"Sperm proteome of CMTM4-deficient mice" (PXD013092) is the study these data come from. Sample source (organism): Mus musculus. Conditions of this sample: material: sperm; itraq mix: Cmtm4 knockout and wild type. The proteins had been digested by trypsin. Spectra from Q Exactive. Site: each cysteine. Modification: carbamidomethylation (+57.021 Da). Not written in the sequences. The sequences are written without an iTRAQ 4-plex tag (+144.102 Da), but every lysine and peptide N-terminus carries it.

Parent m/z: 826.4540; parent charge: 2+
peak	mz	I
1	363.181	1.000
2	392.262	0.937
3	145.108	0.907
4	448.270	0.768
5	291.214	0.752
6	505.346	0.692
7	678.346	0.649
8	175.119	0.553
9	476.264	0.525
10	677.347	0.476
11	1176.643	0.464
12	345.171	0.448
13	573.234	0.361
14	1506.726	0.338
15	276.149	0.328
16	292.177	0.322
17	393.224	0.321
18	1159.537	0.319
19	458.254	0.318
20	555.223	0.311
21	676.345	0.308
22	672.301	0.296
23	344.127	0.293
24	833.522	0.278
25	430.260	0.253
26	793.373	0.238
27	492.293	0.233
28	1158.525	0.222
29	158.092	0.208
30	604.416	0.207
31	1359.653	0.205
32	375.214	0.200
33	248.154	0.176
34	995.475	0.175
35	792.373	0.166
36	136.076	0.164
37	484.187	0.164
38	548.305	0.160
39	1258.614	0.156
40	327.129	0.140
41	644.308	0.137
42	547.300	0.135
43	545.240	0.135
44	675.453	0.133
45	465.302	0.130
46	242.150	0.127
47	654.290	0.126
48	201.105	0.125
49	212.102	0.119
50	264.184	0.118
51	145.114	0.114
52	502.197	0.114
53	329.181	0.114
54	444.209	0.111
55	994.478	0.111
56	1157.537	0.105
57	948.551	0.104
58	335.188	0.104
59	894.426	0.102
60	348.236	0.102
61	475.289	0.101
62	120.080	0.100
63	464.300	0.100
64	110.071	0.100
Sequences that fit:
  MSIPMDGTAVITK (prob. 99%)
Mods: only the fixed ones | Molecular formula: C66[13C]6H126N16[15N]2O21S2 | Theoretical neutral mass: 1650.8928 Da | Matched intensity: 51% | Protein's organism: Mus musculus | Measured neutral mass: 1650.893 Da | Residues the ladder does not order: P4-M5, G7-T8
Peaks accounted for:
m/z 363.18: b2+
m/z 392.26: y2+
m/z 145.11: whole tag
m/z 448.27: a3+
m/z 291.21: y1+
m/z 505.35: y3+
m/z 476.26: b3+
m/z 1176.64: y10+
m/z 345.17: b2-H2O+
m/z 573.23: PMDGTA internal
m/z 276.15: b1+
m/z 458.25: b3-H2O+
m/z 344.13: PMD internal
m/z 833.52: y7+
m/z 604.42: y4+
m/z 248.15: a1+
m/z 675.45: y5+
m/z 502.20: PMDGT internal
m/z 329.18: GTAV internal
m/z 948.55: y8+
m/z 335.19: a2+